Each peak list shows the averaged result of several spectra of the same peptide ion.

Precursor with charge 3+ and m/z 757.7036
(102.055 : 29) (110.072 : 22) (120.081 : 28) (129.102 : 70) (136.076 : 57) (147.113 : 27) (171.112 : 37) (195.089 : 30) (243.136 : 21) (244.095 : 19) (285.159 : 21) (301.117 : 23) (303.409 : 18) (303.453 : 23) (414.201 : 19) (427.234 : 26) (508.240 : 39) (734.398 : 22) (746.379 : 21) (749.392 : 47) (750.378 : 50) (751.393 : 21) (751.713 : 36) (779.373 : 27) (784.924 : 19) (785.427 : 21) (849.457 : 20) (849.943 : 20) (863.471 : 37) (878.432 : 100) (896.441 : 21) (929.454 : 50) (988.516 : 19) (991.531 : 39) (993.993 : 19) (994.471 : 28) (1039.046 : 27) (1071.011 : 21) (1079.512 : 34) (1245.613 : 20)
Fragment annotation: y1 = 147.113, y6 = 750.378, y7 = 863.471, y8 = 991.531, y12++ = 734.398, y13++ = 784.924, y14++ = 849.457, y15++ = 929.454, y16++ = 993.993, y18++ = 1079.512, b2 = 171.112, b3 = 285.159, b4 = 414.201, y1-H2O = 129.102, y18-NH3++ = 1071.011, parent-H2O+++ = 751.713, internal EL = 243.136, internal NE = 244.095, internal GNE = 301.117, imm. E = 102.055, imm. Y = 136.076, y6 M+1 = 751.393, y13++ M+1 = 785.427
Match: LGNEC(cam)ETYAELKLGQEVW(kyn)K
Posterior probability: 99%
Other contenders: nothing close
Modifications: carbamidomethylation on C5 and oxidation to kynurenine on W18
Bond coverage: 11 of 18
Protein: Maltoporin (lamB, P02943)
Position in protein: 59-77
Taxon: Escherichia coli

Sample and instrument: The biological source of the sample is Escherichia coli. The experiment used HCD for fragmentation.